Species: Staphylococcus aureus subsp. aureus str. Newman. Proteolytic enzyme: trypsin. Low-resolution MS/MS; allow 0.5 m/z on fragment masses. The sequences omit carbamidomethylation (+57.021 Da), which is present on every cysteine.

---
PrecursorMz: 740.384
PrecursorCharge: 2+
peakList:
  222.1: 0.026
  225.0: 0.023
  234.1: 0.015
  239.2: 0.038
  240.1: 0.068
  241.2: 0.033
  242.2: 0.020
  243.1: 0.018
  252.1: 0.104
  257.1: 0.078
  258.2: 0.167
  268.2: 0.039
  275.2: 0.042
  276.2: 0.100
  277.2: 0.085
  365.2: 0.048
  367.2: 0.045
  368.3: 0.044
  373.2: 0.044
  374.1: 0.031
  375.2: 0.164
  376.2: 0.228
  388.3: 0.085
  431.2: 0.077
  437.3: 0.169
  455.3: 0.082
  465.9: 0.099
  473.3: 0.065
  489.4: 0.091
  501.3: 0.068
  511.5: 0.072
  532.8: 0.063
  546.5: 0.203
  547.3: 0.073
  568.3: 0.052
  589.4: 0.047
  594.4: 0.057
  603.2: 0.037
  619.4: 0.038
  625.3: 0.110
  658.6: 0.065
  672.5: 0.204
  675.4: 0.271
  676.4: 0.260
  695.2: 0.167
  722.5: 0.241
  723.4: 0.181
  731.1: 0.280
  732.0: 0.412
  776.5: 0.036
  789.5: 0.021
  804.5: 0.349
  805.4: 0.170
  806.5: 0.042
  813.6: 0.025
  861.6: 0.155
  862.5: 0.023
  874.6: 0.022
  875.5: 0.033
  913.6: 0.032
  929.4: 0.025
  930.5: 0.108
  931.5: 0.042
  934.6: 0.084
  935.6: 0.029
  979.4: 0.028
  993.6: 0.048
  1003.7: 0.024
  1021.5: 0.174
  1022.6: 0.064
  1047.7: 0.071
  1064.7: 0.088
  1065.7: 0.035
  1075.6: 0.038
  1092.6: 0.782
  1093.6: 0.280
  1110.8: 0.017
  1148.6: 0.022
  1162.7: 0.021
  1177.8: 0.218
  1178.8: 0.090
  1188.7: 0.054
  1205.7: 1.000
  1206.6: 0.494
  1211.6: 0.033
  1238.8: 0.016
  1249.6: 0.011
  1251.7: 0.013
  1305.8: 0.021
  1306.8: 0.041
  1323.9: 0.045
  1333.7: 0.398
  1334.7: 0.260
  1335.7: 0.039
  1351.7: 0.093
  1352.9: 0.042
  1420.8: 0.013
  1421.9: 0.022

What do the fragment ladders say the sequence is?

Charge 2+ and m/z 740.384 put the neutral mass of the precursor at 1478.753 Da.

y series, C-terminal end first, starting from the mass of water plus a proton (19.018):
y2 275.2: +256.2 = perhaps K/Q + K/Q
y3 388.3: +113.1 = L/I
y5 619.4: +231.1 = a mass that would fit A + C(+57.02)
y6 676.4: +57.0 = G
y7 805.4: +129.0 = E
y8 934.6: +129.2 = E
y ion 1323.9: +389.3 = an unresolved gap
Spacing between the final y ion and MH+: 155.9 = R

b ions, from the N-terminus, starting at a proton (1.007):
b ion 675.4: +674.4 = an unresolved gap
b ion 804.5: +129.1 = E
b ion 861.6: +57.1 = G
b ion 1021.5: +159.9 = C(+57.02)
b ion 1092.6: +71.1 = A
b ion 1205.7: +113.1 = L/I
b ion 1333.7: +128.0 = K/Q
MH+ minus water minus the last b ion: 128.1 = K/Q

Combined: R(389.3 Da)EEGCAL(K/Q)(K/Q). These steps give only the mass of each gap. Any L could be I.

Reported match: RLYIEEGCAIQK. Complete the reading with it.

Gap 389.3 -> LYI (389.231)
Its calculated mass is 1478.755 Da, and the precursor gives 1478.753.

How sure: 0.99
Peaks accounted for: 252.1 is b2-H2O, 257.1 is y2-H2O, 258.2 is y2-NH3, 275.2 is y2, 388.3 is y3, 619.4 is y5, 675.4 is b5, 676.4 is y6, 776.5 is a6, 804.5 is b6, 805.4 is y7, 806.5 is y7 isotope, 861.6 is b7, 862.5 is b7 isotope, 934.6 is y8, 935.6 is y8 isotope, 1003.7 is b8-H2O, 1021.5 is b8, 1022.6 is b8 isotope, 1075.6 is b9-NH3, 1092.6 is b9, 1093.6 is b9 isotope, 1205.7 is b10, 1206.6 is b10 isotope, 1323.9 is y11, 1333.7 is b11, 1334.7 is b11 isotope